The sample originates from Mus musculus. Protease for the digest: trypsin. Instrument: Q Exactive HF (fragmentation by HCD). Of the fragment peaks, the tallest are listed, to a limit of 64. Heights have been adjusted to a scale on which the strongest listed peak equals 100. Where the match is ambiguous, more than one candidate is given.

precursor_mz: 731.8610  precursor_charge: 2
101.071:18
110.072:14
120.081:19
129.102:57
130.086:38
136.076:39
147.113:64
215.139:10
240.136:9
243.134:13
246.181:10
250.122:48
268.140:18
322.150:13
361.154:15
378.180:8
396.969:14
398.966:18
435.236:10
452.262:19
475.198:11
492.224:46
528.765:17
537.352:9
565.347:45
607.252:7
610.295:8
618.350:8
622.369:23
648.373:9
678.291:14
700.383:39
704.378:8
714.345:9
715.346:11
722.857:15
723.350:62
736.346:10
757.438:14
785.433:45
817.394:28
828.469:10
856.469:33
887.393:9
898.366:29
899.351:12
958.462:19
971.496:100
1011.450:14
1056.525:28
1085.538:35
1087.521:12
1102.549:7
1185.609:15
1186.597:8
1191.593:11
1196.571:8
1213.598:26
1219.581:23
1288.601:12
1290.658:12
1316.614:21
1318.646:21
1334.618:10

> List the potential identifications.
  (pyro)-QRALLGYADNQCK: 0.99

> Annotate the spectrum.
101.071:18 imm. Q
110.072:14 unassigned
120.081:19 unassigned
129.102:57 y1-H2O
130.086:38 y1-NH3
136.076:39 imm. Y
147.113:64 y1
215.139:10 unassigned
240.136:9 unassigned
243.134:13 unassigned
246.181:10 unassigned
250.122:48 y2
268.140:18 b2
322.150:13 b3-NH3
361.154:15 y3-NH3
378.180:8 y3
396.969:14 unassigned
398.966:18 unassigned
435.236:10 b4-NH3
452.262:19 b4
475.198:11 y4-NH3
492.224:46 y4
528.765:17 unassigned
537.352:9 a5
565.347:45 b5
607.252:7 y5
610.295:8 unassigned
618.350:8 unassigned
622.369:23 b6
648.373:9 unassigned
678.291:14 y6
700.383:39 unassigned
704.378:8 unassigned
714.345:9 unassigned
715.346:11 unassigned
722.857:15 parent-H2O++
723.350:62 parent-NH3++
736.346:10 unassigned
757.438:14 a7
785.433:45 b7
817.394:28 unassigned
828.469:10 a8
856.469:33 b8
887.393:9 unassigned
898.366:29 y8
899.351:12 unassigned
958.462:19 unassigned
971.496:100 b9
1011.450:14 y9
1056.525:28 unassigned
1085.538:35 b10
1087.521:12 unassigned
1102.549:7 unassigned
1185.609:15 a11
1186.597:8 unassigned
1191.593:11 unassigned
1196.571:8 b11-NH3
1213.598:26 b11
1219.581:23 unassigned
1288.601:12 unassigned
1290.658:12 unassigned
1316.614:21 b12
1318.646:21 unassigned
1334.618:10 unassigned

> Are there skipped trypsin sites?
Missed sites: 1, after R2.

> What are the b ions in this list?
b2, b4, b5, b6, b7, b8, b9, b10, b11 and b12.

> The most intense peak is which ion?
It is b9 at m/z 971.496: the first 9 residues (QRALLGYAD), charge 1+.

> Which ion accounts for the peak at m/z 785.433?
The ion b7 gives the peak at m/z 785.433; it corresponds to the first 7 residues (QRALLGY), charge 1+.